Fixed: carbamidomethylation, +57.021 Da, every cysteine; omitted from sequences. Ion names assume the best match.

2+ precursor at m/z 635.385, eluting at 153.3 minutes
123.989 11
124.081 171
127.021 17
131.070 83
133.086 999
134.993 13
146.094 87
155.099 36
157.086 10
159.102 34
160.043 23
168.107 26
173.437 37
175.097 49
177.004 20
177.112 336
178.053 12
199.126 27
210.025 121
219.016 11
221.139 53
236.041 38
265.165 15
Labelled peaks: none made
Call: QSRVLLNALQK [0.60]

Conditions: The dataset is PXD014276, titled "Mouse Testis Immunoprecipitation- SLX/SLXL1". Biological source: Mus musculus. Digestion: trypsin. Ions fragmented via HCD.